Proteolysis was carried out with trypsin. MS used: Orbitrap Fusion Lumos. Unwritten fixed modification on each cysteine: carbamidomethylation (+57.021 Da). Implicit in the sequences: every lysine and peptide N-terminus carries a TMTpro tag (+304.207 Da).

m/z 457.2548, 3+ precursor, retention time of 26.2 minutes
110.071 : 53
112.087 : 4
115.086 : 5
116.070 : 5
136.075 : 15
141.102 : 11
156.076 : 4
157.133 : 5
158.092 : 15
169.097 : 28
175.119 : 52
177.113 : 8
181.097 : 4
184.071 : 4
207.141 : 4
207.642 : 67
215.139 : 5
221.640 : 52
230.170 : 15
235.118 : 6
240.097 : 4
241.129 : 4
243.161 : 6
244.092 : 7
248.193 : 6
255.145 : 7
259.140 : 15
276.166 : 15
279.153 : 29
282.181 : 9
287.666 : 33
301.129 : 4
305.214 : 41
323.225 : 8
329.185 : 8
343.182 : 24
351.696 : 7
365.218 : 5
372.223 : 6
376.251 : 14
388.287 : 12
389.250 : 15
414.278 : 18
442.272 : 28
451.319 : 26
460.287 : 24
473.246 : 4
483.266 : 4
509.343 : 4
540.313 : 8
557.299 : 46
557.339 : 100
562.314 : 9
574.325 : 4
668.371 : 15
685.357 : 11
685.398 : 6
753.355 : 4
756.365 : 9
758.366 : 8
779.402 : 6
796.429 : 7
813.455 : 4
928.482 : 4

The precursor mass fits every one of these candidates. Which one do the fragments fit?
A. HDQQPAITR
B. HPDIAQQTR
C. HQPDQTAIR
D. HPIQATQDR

Option: A; peptide: HDQQPAITR. The counts of b and y ions that match are 14 for A, 5 for B, 5 for C and 4 for D.

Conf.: 99%
Peak annotations: 110.071 [H immonium], 112.087 [R-NH3 immonium], 141.102 [int. PA-CO], 158.092 [y1-NH3], 169.097 [int. PA], 175.119 [y1], 215.139 [int. IT], 221.640 [b1++], 244.092 [int. DQ], 259.140 [y2-NH3], 276.166 [y2], 279.153 [b2++], 282.181 [int. PAI], 305.214 [tag ion], 343.182 [b3++], 372.223 [y3-NH3], 389.250 [y3], 414.278 [a1], 442.272 [b1], 460.287 [y4], 540.313 [y5-NH3], 557.299 [b2], 557.339 [y5], 668.371 [y6-NH3], 685.357 [b3], 685.398 [y6], 796.429 [y7-NH3], 813.455 [y7], 928.482 [y8]